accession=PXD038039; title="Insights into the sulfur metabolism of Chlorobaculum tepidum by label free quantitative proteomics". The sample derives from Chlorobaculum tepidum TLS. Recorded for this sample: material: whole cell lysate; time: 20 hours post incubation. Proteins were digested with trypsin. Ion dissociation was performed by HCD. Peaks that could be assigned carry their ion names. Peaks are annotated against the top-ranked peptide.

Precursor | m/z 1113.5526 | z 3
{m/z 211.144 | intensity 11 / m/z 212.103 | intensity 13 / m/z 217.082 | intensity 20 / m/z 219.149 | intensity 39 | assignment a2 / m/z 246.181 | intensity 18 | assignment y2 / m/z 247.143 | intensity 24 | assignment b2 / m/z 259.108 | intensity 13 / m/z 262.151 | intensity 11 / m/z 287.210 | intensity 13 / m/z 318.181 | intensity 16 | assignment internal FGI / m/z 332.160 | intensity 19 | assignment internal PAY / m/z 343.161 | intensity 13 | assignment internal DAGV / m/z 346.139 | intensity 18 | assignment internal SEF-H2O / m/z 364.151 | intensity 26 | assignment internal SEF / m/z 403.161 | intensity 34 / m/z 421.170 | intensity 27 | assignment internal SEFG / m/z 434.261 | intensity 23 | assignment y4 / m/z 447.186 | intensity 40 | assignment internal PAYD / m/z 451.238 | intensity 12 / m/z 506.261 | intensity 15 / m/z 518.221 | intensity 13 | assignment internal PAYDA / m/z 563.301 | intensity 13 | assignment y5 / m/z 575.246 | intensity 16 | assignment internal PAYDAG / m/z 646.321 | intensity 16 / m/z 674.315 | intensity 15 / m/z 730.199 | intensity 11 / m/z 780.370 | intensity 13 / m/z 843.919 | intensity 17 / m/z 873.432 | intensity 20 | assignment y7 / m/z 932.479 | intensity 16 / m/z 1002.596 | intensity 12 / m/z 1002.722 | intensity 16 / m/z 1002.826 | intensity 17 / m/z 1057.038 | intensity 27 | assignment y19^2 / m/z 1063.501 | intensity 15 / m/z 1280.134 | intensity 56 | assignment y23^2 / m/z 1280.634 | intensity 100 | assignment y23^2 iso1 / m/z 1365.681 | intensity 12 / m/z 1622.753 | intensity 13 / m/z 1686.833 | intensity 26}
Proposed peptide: FVSEFGIPAYDAGVITVDRELADYFESTVK
Confidence: 0.60
Neutral mass: 3337.636 Da